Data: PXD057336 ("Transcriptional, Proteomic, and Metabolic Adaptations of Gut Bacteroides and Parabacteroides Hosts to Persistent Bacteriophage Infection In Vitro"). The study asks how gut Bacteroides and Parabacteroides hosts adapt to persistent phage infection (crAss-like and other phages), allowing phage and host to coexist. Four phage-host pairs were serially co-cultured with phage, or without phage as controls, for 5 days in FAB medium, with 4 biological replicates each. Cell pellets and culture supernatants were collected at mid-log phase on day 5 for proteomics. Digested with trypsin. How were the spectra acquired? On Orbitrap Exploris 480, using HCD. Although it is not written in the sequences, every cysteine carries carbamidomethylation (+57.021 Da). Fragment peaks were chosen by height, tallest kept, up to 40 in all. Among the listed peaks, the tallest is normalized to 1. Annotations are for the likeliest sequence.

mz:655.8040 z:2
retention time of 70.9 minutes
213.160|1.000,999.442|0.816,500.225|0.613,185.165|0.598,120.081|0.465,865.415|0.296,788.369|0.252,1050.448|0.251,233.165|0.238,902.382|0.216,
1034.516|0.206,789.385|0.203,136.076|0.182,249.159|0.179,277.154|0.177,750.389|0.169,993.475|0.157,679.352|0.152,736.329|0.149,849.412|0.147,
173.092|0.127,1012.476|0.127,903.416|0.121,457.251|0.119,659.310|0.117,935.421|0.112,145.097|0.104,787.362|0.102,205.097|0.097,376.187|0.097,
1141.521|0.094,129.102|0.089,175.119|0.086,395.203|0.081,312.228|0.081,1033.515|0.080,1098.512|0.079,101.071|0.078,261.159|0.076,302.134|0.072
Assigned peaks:
mz,ion
175.119,y1 +R
457.251,y4 +APN
659.310,y6 +SD
935.421,y8 +FE
1050.448,y9 +D
261.159,b2 +FL
376.187,b3 +D
233.165,a2
120.081,immonium F
Interpretation: FLDFESDAPNR, probability 0.99
PTMs: none; Error: -0.3 ppm; Share of listed intensity explained: 19%; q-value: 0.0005; Protein: Tyrosine--tRNA ligase (tyrS, A0A414KYQ1); Protein positions: 106-116; Species: Bacteroides intestinalis; Neutral mass: 1309.593 Da; Stretches of unproven order: F1-L2, F4-E5, S6-D7, A8-N10